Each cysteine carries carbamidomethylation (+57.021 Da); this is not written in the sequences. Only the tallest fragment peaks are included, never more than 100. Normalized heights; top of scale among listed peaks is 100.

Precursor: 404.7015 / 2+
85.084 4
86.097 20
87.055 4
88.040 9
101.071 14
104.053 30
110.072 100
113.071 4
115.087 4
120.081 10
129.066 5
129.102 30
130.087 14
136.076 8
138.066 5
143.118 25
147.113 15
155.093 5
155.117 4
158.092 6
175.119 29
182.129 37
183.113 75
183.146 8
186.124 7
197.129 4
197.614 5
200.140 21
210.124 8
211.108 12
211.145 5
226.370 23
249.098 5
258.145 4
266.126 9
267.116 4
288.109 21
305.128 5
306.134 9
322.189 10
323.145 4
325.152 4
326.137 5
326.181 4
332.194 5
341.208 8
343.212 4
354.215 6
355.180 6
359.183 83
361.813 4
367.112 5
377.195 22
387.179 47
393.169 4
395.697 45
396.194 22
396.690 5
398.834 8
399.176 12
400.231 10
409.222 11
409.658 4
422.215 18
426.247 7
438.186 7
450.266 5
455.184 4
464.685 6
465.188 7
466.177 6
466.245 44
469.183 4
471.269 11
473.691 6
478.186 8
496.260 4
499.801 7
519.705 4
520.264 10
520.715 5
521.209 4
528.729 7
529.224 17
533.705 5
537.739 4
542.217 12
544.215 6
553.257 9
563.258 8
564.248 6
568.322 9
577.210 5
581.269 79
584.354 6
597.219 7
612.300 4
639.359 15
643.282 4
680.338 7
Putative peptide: QVDGSFR
Match probability: 99%
Mods: none
Monoisotopic mass: 807.3875 Da
Share of listed intensity explained: 27%
Source protein: Phosphatidate phosphatase LPIN3 (LPIN3, Q9BQK8)
Taxon: Homo sapiens
Precursor neutral mass: 807.388 Da
Interpreted peaks: 88.04 is imm(D) | 101.07 is a1 | 120.08 is imm(F) | 158.09 is y1-NH3 | 175.12 is y1 | 200.14 is a2 | 210.12 is b2-H2O | 211.11 is b2-NH3 | 322.19 is y2 | 325.15 is b3-H2O | 326.14 is b3-NH3 | 395.70 is p-H2O++ | 396.19 is p-NH3++ | 409.22 is y3 | 466.25 is y4 | 563.26 is y5-H2O | 564.25 is y5-NH3 | 581.27 is y5 | 680.34 is y6

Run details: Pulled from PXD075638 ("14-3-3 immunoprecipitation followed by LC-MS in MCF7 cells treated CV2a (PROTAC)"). Species sampled: Homo sapiens. Peptides were produced with trypsin as the protease. The mass spectrometer used was Orbitrap Exploris 480, with HCD as the fragmentation method.